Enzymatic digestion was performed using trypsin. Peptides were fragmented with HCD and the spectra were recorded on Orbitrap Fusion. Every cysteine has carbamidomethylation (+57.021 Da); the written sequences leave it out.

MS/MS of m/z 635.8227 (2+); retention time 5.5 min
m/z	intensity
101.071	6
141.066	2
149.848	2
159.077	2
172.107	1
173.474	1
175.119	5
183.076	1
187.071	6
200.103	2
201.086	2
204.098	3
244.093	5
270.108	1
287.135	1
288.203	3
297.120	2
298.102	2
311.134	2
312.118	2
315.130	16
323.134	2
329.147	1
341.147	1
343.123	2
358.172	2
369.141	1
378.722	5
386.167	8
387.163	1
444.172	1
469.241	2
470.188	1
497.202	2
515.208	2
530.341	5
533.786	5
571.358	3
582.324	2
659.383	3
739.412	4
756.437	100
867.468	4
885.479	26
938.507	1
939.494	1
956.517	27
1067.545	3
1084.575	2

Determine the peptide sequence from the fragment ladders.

For the precursor at m/z 635.8227 in charge state 2+, the neutral mass is 1269.631 Da.

We read the y series from the C-terminus, starting from water plus a proton (19.018):
y1 175.119: +156.101 = R
y2 288.203: +113.084 = L/I
y? 530.341: +242.138 = a gap consistent with E + L/I, or K + N
y? 659.383: +129.042 = E
y? 756.437: +97.054 = P
y? 885.479: +129.042 = E
y? 956.517: +71.038 = A
y? 1084.575: +128.058 = Q
Spacing between the final y ion and MH+: 186.06 = a gap consistent with W, or A + D, or E + G

Series: b; read from: N-terminus; start: a proton (1.007):
b? 187.071: +186.064 = a gap consistent with W, or A + D, or E + G
b? 315.130: +128.059 = Q
b? 386.167: +71.037 = A
b? 515.208: +129.041 = E

Reading, N- to C-terminus: (186.064 Da)QAEPE(242.138 Da)LR (unresolved stretches are given as masses). I and L are not distinguished.

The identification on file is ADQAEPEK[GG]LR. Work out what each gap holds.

186.064 Da is AD, whose residues add up to 186.064.
242.138 Da is K[GG], whose residues add up to 242.138.
The peptide's calculated mass is 1269.631 Da.

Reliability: high, 99%
Identified fragments: 175.119 y1 | 288.203 y2 | 530.341 y3 | 659.383 y4 | 756.437 y5 | 378.722 y5²⁺ | 885.479 y6 | 956.517 y7 | 1084.575 y8 | 187.071 b2 | 315.130 b3 | 386.167 b4 | 515.208 b5 | 739.412 y5-NH3 | 867.468 y6-H2O | 938.507 y7-H2O | 939.494 y7-NH3 | 1067.545 y8-NH3 | 533.786 y8-H2O²⁺ | 297.120 b3-H2O | 298.102 b3-NH3 | 369.141 b4-NH3 | 497.202 b5-H2O | 159.077 a2 | 287.135 a3 | 358.172 a4 | 172.107 int. QA-CO | 183.076 int. AE-H2O | 200.103 int. QA | 201.086 int. AE | 244.093 int. DQ | 311.134 int. QAE-H2O | 329.147 int. QAE | 444.172 int. DQAE | 469.241 int. PEK[GG] | 582.324 int. PEK[GG]L | 101.071 imm(Q)